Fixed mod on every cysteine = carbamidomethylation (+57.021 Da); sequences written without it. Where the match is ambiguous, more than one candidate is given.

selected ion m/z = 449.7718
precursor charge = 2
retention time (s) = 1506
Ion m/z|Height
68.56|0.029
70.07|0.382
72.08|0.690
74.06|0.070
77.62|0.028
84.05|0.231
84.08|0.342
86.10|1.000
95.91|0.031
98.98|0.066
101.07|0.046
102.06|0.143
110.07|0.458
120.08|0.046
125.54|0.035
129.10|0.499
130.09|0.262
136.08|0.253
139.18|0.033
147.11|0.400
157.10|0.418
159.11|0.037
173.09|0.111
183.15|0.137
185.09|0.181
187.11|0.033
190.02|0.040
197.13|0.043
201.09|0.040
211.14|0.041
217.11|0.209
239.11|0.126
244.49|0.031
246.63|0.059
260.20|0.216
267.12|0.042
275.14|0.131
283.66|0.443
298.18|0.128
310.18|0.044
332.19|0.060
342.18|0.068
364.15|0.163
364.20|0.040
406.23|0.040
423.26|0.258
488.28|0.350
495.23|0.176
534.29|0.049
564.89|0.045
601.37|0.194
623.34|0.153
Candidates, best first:
* SPILGVNAK (moderate, 70%)
* SPLLGVNAK (very weak, 20%)
Peaks accounted for (first sequence): 70.07: immonium P; 72.08: immonium V; 84.08: immonium K-NH3; 86.10: immonium L/I; 129.10: y1-H2O; 130.09: y1-NH3; 147.11: y1; 157.10: a2; 183.15: PI-CO internal; 185.09: b2; 211.14: PI internal; 298.18: b3; 332.19: y3; 342.18: GVNA internal; 488.28: y5; 601.37: y6

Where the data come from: The sample: organism: Helicobacter pylori. Protease used: trypsin.